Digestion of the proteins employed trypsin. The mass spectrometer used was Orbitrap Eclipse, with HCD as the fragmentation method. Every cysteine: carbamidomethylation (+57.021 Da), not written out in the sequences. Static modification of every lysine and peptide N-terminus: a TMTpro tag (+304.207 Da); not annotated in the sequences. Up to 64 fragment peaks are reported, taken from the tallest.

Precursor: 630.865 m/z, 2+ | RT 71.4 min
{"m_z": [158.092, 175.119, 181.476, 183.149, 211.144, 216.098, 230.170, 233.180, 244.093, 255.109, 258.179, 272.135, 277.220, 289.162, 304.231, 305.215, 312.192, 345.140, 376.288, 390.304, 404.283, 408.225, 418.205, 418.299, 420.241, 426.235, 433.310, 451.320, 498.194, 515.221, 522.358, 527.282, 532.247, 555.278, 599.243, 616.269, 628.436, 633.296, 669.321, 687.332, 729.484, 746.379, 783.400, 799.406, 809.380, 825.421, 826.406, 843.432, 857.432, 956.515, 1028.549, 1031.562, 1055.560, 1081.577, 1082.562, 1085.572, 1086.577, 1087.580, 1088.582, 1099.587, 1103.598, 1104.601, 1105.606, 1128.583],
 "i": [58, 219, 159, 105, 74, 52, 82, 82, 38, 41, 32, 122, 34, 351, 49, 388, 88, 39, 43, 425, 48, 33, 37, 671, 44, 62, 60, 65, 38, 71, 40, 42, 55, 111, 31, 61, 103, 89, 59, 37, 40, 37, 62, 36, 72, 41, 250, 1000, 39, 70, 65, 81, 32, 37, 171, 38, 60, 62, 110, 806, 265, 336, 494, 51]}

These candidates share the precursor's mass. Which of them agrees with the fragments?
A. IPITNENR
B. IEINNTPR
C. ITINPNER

IPITNENR, labeled A. Matched b and y ion counts: 10 for A, 3 for B and 4 for C.

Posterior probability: 0.99
Annotated peaks:
158.092: y1-NH3
175.119: y1
183.149: int. PI-CO
211.144: int. PI
216.098: int. TN
244.093: int. NE
272.135: y2-NH3
289.162: y2
305.215: whole tag
312.192: int. PIT
345.140: int. TNE
390.304: a1
418.205: y3
418.299: b1
426.235: int. PITN
515.221: y4-NH3
532.247: y4
555.278: int. PITNE
616.269: y5-NH3
628.436: b3
633.296: y5
669.321: int. PITNEN
729.484: b4
746.379: y6
825.421: y7-H2O
826.406: y7-NH3
843.432: y7